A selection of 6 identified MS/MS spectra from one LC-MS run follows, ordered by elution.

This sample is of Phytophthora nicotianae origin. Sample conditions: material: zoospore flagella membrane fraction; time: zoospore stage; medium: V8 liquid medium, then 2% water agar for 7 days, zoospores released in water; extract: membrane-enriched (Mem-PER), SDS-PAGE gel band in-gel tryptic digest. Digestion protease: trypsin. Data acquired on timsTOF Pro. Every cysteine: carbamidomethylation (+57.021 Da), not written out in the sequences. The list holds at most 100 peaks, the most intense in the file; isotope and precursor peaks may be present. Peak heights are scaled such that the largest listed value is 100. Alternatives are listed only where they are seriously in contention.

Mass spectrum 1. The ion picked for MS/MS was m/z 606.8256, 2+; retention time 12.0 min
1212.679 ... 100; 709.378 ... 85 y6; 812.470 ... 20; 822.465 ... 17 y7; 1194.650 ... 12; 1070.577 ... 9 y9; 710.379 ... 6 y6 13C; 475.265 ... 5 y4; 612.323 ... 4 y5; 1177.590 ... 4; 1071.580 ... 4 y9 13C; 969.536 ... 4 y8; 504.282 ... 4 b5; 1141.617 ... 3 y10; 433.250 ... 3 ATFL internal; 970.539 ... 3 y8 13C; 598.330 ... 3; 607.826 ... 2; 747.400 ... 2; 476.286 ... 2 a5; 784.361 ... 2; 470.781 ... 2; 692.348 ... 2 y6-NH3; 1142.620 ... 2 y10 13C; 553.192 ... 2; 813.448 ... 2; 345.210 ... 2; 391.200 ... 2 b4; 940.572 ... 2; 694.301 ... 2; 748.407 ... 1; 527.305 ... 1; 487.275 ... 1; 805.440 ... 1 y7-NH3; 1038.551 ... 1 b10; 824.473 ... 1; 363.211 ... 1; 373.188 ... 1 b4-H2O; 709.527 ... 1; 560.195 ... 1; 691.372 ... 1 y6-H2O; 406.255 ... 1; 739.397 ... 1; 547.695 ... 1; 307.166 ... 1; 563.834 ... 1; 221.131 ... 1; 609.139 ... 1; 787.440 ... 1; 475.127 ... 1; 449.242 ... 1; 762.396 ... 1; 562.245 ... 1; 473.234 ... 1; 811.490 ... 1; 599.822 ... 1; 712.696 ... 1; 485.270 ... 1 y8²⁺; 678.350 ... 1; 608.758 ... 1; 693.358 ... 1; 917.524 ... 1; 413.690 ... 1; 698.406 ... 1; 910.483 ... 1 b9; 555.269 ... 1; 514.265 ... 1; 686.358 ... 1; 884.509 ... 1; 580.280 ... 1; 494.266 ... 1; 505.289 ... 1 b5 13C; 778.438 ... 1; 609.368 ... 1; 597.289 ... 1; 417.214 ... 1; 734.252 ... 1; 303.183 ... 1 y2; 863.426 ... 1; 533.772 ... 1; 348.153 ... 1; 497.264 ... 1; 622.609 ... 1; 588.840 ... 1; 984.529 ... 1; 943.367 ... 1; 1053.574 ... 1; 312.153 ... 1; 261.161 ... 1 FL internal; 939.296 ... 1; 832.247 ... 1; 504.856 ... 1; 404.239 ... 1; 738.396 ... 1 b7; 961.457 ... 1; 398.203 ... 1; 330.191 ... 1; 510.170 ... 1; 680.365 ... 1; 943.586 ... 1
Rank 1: AATFLPHTAQR (prob. 99%)
Mass error: -3.7 ppm
Neutral mass: 1211.637 Da

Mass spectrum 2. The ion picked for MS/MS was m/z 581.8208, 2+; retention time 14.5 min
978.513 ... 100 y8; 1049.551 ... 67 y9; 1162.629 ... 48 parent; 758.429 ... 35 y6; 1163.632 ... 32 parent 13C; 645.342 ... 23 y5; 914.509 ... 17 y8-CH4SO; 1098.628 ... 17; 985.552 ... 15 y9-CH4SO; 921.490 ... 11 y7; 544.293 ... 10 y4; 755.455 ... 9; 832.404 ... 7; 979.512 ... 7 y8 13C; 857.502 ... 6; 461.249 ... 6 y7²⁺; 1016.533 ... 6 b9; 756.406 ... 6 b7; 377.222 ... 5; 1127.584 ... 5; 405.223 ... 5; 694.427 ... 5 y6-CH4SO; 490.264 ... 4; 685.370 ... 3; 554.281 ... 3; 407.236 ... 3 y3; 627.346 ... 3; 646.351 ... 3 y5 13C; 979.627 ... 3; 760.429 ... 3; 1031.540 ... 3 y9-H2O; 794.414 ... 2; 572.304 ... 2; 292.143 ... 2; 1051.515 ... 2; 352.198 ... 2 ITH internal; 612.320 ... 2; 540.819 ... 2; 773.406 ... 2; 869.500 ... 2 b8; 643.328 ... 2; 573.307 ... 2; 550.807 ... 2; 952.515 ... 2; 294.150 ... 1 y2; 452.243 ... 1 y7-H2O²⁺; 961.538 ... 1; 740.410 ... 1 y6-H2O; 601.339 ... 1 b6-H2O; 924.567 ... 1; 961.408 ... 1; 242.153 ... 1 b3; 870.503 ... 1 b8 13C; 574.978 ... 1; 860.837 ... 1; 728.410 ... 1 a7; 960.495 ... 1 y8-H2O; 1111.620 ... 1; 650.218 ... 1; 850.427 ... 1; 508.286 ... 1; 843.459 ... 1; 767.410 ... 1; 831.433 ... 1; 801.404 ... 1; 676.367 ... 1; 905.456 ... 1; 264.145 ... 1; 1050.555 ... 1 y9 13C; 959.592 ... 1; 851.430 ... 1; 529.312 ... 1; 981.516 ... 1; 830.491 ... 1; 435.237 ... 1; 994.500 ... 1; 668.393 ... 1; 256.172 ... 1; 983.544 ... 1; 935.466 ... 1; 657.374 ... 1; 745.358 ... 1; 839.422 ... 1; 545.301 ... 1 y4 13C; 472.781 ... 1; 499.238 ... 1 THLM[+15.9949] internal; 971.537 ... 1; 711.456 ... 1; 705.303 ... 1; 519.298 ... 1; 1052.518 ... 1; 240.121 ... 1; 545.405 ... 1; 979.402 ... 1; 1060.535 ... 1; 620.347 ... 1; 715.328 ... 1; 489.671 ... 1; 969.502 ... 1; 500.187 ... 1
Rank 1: IAGYITHLM[+15.9949]K (prob. 99%)
Mass error: +4.7 ppm
Neutral mass: 1161.627 Da

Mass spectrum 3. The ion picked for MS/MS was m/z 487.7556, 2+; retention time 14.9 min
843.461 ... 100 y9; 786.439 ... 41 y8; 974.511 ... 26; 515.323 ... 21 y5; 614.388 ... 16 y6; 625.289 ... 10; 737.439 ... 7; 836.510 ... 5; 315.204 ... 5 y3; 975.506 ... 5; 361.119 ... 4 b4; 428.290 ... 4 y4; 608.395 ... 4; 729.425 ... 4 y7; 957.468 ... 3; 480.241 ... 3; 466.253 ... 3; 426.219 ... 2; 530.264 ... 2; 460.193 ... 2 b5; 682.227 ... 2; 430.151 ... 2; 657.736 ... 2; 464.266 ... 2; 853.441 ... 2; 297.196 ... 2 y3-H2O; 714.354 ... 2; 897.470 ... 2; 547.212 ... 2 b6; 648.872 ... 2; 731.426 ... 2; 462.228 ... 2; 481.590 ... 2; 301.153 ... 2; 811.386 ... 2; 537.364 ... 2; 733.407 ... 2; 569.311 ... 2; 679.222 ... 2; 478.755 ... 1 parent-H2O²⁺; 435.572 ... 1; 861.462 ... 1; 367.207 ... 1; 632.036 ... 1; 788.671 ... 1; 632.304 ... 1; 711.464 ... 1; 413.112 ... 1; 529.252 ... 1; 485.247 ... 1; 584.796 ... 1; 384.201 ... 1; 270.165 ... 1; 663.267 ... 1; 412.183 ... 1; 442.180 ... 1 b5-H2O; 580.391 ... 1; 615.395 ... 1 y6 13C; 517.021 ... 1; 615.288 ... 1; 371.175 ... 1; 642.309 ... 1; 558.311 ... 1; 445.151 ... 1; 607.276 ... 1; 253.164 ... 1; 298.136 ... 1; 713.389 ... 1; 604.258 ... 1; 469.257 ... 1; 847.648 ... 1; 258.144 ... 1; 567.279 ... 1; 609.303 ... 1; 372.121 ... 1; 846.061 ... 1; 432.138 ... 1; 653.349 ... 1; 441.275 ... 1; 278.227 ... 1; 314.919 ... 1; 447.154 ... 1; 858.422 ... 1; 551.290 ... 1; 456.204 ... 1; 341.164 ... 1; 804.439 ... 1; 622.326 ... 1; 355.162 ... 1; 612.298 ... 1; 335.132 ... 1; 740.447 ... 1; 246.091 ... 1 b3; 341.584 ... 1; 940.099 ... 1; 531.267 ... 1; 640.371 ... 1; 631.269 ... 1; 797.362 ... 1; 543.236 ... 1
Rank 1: MGGDVSLPAK (prob. 99%)
Mass error: +6.5 ppm
Neutral mass: 973.497 Da

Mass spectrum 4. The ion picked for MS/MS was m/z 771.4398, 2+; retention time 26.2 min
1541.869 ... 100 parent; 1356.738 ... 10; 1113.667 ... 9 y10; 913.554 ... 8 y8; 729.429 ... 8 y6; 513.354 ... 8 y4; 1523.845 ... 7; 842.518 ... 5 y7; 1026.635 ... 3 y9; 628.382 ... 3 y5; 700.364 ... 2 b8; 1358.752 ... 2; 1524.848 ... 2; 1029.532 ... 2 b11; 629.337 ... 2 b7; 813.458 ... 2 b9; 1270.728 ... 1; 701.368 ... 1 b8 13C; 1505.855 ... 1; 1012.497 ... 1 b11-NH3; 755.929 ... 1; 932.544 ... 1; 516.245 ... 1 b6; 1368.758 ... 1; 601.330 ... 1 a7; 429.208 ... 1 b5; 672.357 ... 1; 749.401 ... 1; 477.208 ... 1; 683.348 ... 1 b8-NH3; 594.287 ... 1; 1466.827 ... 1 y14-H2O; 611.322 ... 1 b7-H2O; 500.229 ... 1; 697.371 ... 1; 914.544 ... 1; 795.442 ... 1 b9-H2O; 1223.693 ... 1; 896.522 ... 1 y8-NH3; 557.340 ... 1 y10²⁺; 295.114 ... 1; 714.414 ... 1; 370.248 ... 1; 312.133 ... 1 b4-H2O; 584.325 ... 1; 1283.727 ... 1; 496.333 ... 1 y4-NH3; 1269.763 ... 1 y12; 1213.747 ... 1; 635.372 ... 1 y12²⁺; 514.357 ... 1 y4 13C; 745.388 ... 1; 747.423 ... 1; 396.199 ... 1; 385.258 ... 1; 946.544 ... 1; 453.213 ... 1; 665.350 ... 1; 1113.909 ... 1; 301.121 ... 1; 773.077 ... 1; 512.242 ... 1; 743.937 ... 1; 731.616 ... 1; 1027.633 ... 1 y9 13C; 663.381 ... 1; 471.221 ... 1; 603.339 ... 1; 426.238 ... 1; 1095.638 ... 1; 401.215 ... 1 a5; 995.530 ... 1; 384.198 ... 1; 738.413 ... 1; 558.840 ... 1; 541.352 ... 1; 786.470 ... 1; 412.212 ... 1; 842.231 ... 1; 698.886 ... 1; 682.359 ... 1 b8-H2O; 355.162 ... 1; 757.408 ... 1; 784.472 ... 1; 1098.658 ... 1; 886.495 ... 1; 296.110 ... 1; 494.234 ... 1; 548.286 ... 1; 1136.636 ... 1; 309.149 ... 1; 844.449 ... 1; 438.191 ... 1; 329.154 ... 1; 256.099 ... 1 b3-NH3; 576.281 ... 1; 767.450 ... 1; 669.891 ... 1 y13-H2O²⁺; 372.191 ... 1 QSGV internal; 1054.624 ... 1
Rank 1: GQSGVSLAITDPLRK (prob. 99%)
Mass error: +5.0 ppm
Protein: Ankyrin repeat domain-containing protein 50 (AM587_10014239, W2LRR3)
Residues: 55-69
Organism: Phytophthora nicotianae
Neutral mass: 1540.865 Da

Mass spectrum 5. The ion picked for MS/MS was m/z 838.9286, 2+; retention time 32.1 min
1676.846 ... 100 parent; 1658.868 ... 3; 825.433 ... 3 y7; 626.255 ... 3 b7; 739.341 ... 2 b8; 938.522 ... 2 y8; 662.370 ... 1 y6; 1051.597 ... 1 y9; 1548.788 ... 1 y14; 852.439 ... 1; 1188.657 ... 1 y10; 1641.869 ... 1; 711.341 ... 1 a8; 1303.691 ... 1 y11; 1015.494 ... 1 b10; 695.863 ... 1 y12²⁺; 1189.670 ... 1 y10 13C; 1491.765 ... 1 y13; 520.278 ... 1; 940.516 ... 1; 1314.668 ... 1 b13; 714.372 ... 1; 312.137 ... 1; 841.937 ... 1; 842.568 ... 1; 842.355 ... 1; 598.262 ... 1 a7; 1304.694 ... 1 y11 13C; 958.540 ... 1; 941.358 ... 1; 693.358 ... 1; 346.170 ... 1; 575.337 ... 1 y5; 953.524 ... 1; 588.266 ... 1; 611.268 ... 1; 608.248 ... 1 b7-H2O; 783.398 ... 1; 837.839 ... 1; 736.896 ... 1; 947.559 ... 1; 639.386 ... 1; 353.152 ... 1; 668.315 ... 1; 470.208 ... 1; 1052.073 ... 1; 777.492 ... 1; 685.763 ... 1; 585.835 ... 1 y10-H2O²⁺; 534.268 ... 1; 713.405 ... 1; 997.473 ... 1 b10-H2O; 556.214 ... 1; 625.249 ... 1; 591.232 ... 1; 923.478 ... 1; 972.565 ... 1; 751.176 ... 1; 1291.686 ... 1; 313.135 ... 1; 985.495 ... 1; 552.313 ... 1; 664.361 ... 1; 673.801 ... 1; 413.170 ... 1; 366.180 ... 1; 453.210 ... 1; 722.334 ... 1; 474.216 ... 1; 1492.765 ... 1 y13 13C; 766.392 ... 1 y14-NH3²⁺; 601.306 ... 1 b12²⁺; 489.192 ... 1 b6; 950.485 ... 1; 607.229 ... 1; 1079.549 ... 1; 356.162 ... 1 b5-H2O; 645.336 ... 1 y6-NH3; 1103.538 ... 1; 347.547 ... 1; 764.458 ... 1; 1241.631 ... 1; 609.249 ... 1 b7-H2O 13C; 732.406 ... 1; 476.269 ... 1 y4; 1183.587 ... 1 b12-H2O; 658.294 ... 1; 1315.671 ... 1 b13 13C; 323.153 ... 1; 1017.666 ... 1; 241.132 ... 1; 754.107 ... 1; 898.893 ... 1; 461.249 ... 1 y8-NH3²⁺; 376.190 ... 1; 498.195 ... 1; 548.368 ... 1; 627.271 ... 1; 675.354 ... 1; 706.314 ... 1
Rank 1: GAGTSDHLLYSVLMGR (prob. 90%)
Mass error: +4.4 ppm
Neutral mass: 1675.843 Da

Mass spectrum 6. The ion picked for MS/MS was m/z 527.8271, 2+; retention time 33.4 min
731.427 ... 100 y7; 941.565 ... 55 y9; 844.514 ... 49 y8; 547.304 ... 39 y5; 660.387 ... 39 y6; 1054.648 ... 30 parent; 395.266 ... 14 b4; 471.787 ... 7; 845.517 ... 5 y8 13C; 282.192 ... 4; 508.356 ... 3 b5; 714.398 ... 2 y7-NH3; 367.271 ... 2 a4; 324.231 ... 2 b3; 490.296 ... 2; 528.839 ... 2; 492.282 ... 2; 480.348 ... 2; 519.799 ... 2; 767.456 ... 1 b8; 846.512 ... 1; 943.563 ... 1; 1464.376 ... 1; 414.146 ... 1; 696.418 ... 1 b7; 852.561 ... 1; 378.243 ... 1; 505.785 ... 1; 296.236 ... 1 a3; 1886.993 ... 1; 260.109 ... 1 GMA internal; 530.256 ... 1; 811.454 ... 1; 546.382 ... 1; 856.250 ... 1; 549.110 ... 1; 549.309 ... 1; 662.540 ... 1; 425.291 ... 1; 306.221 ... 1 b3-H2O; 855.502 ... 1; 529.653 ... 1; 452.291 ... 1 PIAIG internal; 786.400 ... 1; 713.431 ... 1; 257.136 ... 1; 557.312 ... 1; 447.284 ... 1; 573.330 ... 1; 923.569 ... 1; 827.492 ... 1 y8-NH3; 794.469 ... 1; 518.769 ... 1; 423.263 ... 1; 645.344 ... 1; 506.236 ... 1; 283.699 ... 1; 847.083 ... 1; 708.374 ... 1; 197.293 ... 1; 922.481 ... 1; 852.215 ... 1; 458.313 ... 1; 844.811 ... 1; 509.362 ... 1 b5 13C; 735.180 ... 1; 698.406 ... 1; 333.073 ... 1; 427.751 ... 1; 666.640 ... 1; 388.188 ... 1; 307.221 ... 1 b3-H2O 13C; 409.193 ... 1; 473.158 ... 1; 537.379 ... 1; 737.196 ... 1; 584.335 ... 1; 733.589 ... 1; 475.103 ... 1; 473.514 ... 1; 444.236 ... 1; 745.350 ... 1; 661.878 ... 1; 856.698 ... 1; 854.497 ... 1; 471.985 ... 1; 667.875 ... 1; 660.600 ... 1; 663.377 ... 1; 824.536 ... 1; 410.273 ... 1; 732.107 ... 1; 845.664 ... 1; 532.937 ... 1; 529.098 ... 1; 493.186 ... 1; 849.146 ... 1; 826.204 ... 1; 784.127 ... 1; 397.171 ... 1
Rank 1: LPIAIGMALR (prob. 99%)
Mass error: +2.6 ppm
Neutral mass: 1053.640 Da